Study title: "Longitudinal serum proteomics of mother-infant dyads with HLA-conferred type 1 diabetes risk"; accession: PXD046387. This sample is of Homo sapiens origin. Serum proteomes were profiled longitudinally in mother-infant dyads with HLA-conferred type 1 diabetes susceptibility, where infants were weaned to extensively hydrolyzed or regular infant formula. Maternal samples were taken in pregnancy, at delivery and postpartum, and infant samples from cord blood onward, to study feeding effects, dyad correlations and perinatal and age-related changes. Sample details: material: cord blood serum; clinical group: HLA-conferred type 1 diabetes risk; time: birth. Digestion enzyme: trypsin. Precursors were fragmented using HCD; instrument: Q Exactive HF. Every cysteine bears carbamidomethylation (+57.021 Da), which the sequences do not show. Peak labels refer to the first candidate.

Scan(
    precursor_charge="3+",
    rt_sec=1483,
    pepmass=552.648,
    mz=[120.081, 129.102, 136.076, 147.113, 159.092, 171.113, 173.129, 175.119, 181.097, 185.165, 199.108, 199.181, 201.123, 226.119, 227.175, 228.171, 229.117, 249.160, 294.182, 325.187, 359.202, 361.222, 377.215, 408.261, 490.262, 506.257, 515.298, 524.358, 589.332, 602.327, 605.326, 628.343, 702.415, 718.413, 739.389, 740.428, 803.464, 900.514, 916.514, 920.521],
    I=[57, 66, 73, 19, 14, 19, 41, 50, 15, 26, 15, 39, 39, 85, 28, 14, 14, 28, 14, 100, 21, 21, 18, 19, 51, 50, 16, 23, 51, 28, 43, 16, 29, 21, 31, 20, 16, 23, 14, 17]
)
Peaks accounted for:
  175.119 y1 +R
  361.222 y3 +VS
  490.262 y4 +E
  589.332 y5 +V
  702.415 y6 +L
  803.464 y7 +T
  916.514 y8 +P(ox)
  602.327 y11^2 +VST
  228.171 b2 +KV
  740.428 b7
  325.187 int VPQ
Candidates:
1. KVPQVSTP(ox)TLVEVSR (prob. 0.65)
2. KVP(ox)QVSTPTLVEVSR (prob. 0.10)
Localization is not certain.
Precursor neutral mass: 1654.922 Da